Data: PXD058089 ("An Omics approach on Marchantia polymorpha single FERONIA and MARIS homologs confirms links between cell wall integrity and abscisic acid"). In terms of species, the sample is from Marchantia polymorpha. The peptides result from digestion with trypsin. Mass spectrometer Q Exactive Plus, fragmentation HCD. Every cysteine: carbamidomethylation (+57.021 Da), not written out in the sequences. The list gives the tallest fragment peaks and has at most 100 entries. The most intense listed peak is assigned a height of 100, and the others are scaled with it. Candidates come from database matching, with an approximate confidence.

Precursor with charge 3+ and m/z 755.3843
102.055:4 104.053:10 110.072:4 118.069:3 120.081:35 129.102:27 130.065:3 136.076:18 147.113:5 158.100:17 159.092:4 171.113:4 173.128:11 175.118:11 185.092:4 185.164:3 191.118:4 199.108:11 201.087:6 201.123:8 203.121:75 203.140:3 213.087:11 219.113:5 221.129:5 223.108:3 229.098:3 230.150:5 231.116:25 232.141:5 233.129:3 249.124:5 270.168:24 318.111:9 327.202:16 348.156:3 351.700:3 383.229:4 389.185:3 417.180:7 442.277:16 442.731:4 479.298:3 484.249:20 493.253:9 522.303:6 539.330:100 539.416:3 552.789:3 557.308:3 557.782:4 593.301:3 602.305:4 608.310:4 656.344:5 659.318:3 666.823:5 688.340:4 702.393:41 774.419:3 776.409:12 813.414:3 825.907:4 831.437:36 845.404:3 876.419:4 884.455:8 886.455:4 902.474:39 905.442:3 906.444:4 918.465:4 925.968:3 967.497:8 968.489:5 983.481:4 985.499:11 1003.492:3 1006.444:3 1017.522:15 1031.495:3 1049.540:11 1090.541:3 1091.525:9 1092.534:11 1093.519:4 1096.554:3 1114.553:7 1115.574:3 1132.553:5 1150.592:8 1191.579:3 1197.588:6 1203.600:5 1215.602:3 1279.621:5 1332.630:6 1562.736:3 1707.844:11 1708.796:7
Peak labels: 175.118 y1 +R | 232.141 y2 +G | 442.277 y4 +PL | 539.330 y5 +P | 270.168 y5 2+ | 702.393 y6 +Y | 351.700 y6 2+ | 831.437 y7 +E | 902.474 y8 +A | 1049.540 y9 +F | 1150.592 y10 +T | 1279.621 y11 +E | 1707.844 y15 | 918.465 y16 2+ +K | 1017.522 y18 2+ +PT | 231.116 b2 +MV | 557.308 b5 +PTK | 886.455 b8 +PMT | 1114.553 b10 +VE | 557.782 b10 2+ | 1215.602 b11 +T | 608.310 b11 2+ | 522.303 y5-NH3 | 884.455 y8-H2O | 442.731 y8-H2O 2+ | 968.489 b9-NH3 | 1096.554 b10-H2O | 1197.588 b11-H2O | 1708.796 b15-NH3 | 203.121 a2 | 171.113 int(LG) | 173.128 int(TV-CO) | 191.118 int(FA-CO) | 199.108 int(PT) | 201.087 int(AE) | 201.123 int(TV) | 219.113 int(FA) | 221.129 int(TF-CO) | 229.098 int(PM) | 230.150 int(TK) | 249.124 int(TF) | 327.202 int(PTK) | 348.156 int(FAE) | 656.344 int(PTKPMT) | 102.055 imm E | 104.053 imm M | 120.081 imm F | 136.076 imm Y
Best candidate: MVPTKPMTVETFAEYPPLGR - high, 99%
Modifications: none | Elemental formula: C103H162N24O29S2 | Theoretical neutral mass: 2263.1381 Da | Mass error: -3.1 ppm | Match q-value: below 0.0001 | Residues the ladder does not order: M1-V2, P3-T4, P6-T8, P17-L18